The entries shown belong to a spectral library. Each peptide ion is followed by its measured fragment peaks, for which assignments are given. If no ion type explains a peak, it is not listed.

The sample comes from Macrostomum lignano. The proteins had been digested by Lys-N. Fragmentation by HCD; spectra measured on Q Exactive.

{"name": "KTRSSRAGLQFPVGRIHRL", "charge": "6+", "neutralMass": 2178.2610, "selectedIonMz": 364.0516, "mass": [101.07,110.07,112.09,120.08,129.07,132.10,143.12,169.13,171.11,197.13,271.18,288.20,316.54,319.86,339.22,367.73,376.24,414.23,417.26,422.74,425.26,425.77,470.77,474.30,479.29,534.80,538.35,543.31,660.39,734.44,833.51], "int": [9,4,3,100,1,1,1,7,1,2,2,2,4,13,1,2,16,9,2,5,3,19,10,33,22,5,2,12,1,4,2], "label": ["imm. Q","imm. H","imm. R-17","imm. F","int(AG)","y1","int(GL-28)","int(PV-28)","int(GL)","int(PV)","y2-17","y2","y8^3","b9^3","y5-17^2","y6-17^2","y6^2","b8-17^2","y7-17^2","b8^2","y3","y7^2","b9-17^2","y8^2","b9^2","b10-17^2","y4","b10^2","int(PVGRIH)","y6-17","y7-17"]}
Estimated confidence: 99%

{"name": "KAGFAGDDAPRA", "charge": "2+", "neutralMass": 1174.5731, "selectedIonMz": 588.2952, "mass": [101.07,101.11,112.09,120.08,129.07,141.10,159.08,169.10,172.14,177.10,182.13,183.11,187.07,200.14,205.10,229.13,239.15,240.13,246.16,257.16,276.13,325.20,326.18,343.21,347.17,359.12,376.23,386.22,387.20,397.22,404.23,414.25,447.27,458.24,475.27,529.27,543.77,544.27,579.29,579.78,630.28,644.30,647.32,701.32,762.34,772.36,833.38,919.43,958.44,959.43,976.45,1047.49], "int": [4,17,3,18,3,8,2,2,4,7,13,14,2,19,6,4,4,9,2,9,10,2,25,24,4,3,11,2,3,4,7,100,8,4,8,45,3,4,5,9,4,7,7,48,13,55,4,14,2,2,92,81], "label": ["int(AG-28)","a1","imm. R-17","imm. F","int(AG)","int(AP-28)","int(DA-28)","int(AP)","a2","int(GF-28)","b2-18","b2-17","int(DA)","b2","int(GF)","y2-17","b3-18","b3-17","y2","b3","int(AGF)","y3-18","y3-17","y3","int(AGFA)","int(AGDD)","a4","b4-18","b4-17","y4-17","b4","y4","a5","b5-17","b5","y5","b11^2","b11^2 isotope","precursor-18^2","precursor-17^2","b7-17","y6","b7","y7","b8","y8","b9","y9","y10-18","y10-17","y10","y11"]}
Estimated confidence: 99%

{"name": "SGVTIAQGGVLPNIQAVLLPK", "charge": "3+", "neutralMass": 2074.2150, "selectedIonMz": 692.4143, "mass": [101.07,129.10,147.11,214.12,226.16,244.13,244.17,284.20,299.17,313.19,325.19,327.17,327.20,342.18,345.18,357.25,367.23,412.26,430.27,440.25,453.25,458.26,470.33,511.29,524.28,529.30,538.33,546.84,569.40,623.35,640.44,751.47,753.39,768.50,771.40,842.47,852.46,870.47,881.58,965.54,983.55,995.63,1092.68], "int": [11,30,12,15,19,15,100,15,14,7,26,33,5,7,20,17,7,15,6,25,15,5,15,13,14,6,7,22,11,13,25,5,9,23,13,7,11,14,15,5,10,9,35], "label": ["imm. Q","y1-18","y1","int(GGV)","y2-18","b3","y2","int(AVL)","int(QAV)","int(IAQ)","int(LPN)","b4-18","int(GGVL)","int(QGGV)","b4","y3","int(GVLP)","int(IQAV)","a5","b5-18","int(PNIQ)","b5","y4","b6-18","int(PNIQA)","b6","y10-17^2","y10^2","y5","int(PNIQAV)","y6","y7-17","b9-18","y7","b9","a10","b10-18","b10","y8","b11-18","b11","y9","y10"]}
Estimated confidence: 99%

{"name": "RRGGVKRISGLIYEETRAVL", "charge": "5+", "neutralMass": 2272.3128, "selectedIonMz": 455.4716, "mass": [102.06,112.09,132.10,136.08,356.56,394.25,431.95,458.31,486.30,529.31,534.33,559.36,572.33,582.36,590.87,638.90,647.42,654.38,658.05,670.39,681.72,688.40,728.95,799.43,817.44], "int": [21,3,23,100,4,23,35,3,11,23,5,19,4,10,33,5,20,3,4,4,2,17,4,5,7], "label": ["imm. E","imm. R-17","y1","imm. Y","b10^3","b11^3","b12^3","y4","b13^3","b14^3","b10^2","y5","b15^3","b11-17^2","b11^2","b12-17^2","b12^2","y18^3","b17^3","y6-18","b18^3","y6","b13^2","y7-18","y7"]}
Estimated confidence: 99%